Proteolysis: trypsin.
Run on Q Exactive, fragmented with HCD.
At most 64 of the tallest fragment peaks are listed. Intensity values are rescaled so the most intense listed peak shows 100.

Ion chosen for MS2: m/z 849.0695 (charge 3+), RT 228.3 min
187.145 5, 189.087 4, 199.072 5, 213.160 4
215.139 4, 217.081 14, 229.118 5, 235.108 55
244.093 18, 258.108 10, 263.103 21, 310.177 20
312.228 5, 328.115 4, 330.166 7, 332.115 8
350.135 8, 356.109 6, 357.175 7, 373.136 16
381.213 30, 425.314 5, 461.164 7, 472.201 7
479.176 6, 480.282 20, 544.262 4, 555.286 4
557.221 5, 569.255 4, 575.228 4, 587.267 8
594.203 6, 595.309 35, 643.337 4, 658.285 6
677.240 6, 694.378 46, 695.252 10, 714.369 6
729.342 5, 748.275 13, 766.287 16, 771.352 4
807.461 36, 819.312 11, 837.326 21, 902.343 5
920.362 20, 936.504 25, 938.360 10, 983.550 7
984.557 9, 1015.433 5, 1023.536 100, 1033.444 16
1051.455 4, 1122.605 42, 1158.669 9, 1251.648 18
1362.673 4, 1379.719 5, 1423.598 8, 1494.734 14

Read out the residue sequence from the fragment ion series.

Neutral mass 2544.187 Da (precursor m/z 849.0695, 3+).

y ions, from the C-terminus, starting at water plus a proton (19.018):
y2 310.177: +291.159 = maybe K + Y; order not shown
y3 381.213: +71.036 = A
y4 480.282: +99.069 = V
y5 595.309: +115.027 = D
y6 694.378: +99.069 = V
y7 807.461: +113.083 = L/I
y8 936.504: +129.043 = E
y9 1023.536: +87.032 = S
y10 1122.605: +99.069 = V
y11 1251.648: +129.043 = E
y13 1494.734: +243.086 = maybe D + Q, or E + N, or G + W; order not shown
What is left from the last y ion to MH+: 1050.46 = an unread stretch

b ladder as read from the N-terminus, with a proton (1.007) as the base:
b2 263.103: +262.096 = maybe D + F, or M + M; order not shown
b3 350.135: +87.032 = S
b4 479.176: +129.041 = E
b5 594.203: +115.027 = D
b6 695.252: +101.049 = T
b7 766.287: +71.035 = A
b8 837.326: +71.039 = A
b10 1051.455: +214.129 = maybe L/I + T; order not shown
b ion 1423.598: +372.143 = a mass that would fit W + W

These singly charged ions give only part of the sequence: <262.096>SEDTAA<214.129><243.086>EVSELVDVA<291.159>. Mass does not tell L from I, so L stands for either.

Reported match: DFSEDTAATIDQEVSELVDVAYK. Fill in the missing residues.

- DF: calculated 262.095, observed 262.096
- TI: calculated 214.132, observed 214.129
- DQ: calculated 243.086, observed 243.086
- YK: calculated 291.158, observed 291.159
The peptide's calculated mass is 2544.176 Da.

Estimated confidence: 0.99
Fragment annotation: y2 (310.177), y3 (381.213), y4 (480.282), y5 (595.309), y6 (694.378), y7 (807.461), y8 (936.504), y9 (1023.536), y10 (1122.605), y11 (1251.648), y13 (1494.734), b2 (263.103), b3 (350.135), b4 (479.176), b5 (594.203), b6 (695.252), b7 (766.287), b8 (837.326), b10 (1051.455), b13 (1423.598), y12-NH3 (1362.673), b4-H2O (461.164), b6-H2O (677.240), b7-H2O (748.275), b8-H2O (819.312), b9-H2O (920.362), b10-H2O (1033.444), a2 (235.108), int TI-CO (187.145), int SE-CO (189.087), int SE-H2O (199.072), int LV (213.160), int TI (215.139), int SE (217.081), int ID (229.118), int DQ (244.093), int QE (258.108), int TID (330.166), int IDQ (357.175), int DQE (373.136), int DQEV (472.201)